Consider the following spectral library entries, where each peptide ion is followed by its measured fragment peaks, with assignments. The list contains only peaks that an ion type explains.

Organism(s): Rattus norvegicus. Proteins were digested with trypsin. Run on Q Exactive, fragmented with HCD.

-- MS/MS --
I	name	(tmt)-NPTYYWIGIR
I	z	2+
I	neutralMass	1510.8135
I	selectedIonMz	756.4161
#mz	rel_int	Ion
136.076	21	Y immonium
143.118	9	int IG-CO
158.092	12	y1-NH3
159.092	40	W immonium
171.113	4	int IG
175.119	52	y1
181.097	4	int PT-H2O
199.107	8	int PT
230.170	100	intact tag
316.218	37	a1
328.198	9	y3-NH3
344.213	64	b1
345.223	9	y3
350.149	3	int YW
362.170	4	int PTY
458.309	4	y4
525.233	8	int PTYY
542.312	11	b3
627.359	3	y5-NH3
677.379	4	a4
705.375	26	b4
711.312	5	int PTYYW
747.898	14	prec-NH3²⁺
807.449	12	y6
824.393	4	int PTYYWI
840.440	4	a5
868.440	33	b5
970.507	12	y7
1026.517	5	a6
1054.518	19	b6
1071.557	4	y8
1168.615	72	y9
1224.620	5	b8
Probability correct: 0.99

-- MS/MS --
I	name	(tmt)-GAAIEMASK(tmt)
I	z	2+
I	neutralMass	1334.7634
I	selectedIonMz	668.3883
#mz	rel_int	Ion
230.170	100	intact tag
358.227	17	b2
376.275	26	y1
429.264	28	b3
463.306	16	y2
514.356	11	a4
534.345	11	y3
542.350	14	b4
659.373	13	prec-H2O²⁺
665.384	27	y4
671.392	53	b5
794.425	32	y5
802.432	28	b6
873.472	8	b7
907.512	11	y6
960.497	9	b8
978.537	10	y7
Probability correct: 0.99

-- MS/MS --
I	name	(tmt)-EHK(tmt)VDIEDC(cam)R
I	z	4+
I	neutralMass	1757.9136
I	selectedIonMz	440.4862
#mz	rel_int	Ion
102.055	3	E immonium
110.072	37	H immonium
112.087	2	R-NH3 immonium
133.043	4	C(cam) immonium
158.092	4	y1-NH3
175.119	11	y1
230.170	100	intact tag
239.634	2	b2-H2O²⁺
248.639	57	b2²⁺
276.065	3	int DC(cam)
285.181	17	b3³⁺
318.123	8	y2-NH3
318.204	4	b4³⁺
331.218	9	a1
335.149	80	y2
356.546	47	b5³⁺
359.212	37	b1
427.268	63	b3²⁺
433.149	3	y3-NH3
450.176	14	y3
468.276	2	a2
476.802	7	b4²⁺
496.271	7	b2
534.316	60	b5²⁺
561.208	8	y4-H2O
572.361	5	int K(tmt)VD
579.219	21	y4
590.858	2	b6²⁺
632.330	2	y8²⁺
692.303	14	y5
709.417	2	int HK(tmt)VD
790.304	2	y6-NH3
807.329	14	y6
906.399	3	y7
Probability correct: 0.99